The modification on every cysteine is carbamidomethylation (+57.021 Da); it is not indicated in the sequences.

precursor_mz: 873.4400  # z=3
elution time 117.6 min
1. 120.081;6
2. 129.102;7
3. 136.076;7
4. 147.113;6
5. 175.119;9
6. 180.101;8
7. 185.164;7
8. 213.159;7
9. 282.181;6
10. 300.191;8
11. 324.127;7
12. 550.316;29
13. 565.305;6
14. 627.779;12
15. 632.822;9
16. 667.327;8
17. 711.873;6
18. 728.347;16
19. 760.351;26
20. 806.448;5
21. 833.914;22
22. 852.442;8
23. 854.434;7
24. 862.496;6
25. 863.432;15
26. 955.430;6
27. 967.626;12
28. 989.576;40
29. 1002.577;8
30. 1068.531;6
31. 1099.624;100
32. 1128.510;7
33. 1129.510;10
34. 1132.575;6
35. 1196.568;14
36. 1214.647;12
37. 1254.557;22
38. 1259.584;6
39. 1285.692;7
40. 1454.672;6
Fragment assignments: 175.119 (y1 +R); 565.305 (y4 +LYN); 806.448 (y6 +QI); 1002.577 (y8 +PV); 1099.624 (y9 +P); 550.316 (y9^2); 1214.647 (y10 +D); 1285.692 (y11 +A); 711.873 (y12^2 +H); 955.430 (b8); 1068.531 (b9 +I); 1196.568 (b10 +Q); 667.327 (b11^2 +H); 760.351 (b13^2 +AD); 1132.575 (b10-CH4SO); 324.127 (int HAD); 136.076 (imm. Y)
Plausible peptides:
- LM[Oxidation]SHLQDNIQHADPPVQILYNR: probable, 90%
PTMs: oxidation on M2; Calculated mass: 2617.3071 Da; Precursor error: -3.4 ppm; Explained intensity: 51%; Bonds covered: 10 of 21; Neutral mass: 2617.298 Da

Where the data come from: organism=Homo sapiens. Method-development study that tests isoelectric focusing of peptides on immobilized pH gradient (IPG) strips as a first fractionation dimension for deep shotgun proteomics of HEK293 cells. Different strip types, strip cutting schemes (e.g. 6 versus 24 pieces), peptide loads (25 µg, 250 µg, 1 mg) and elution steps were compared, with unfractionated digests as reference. Sample conditions: run type: fraction series; strain: HEK293; material: cells; dose: 250 µg peptide; fraction: 05. MS2 fragmentation method: HCD.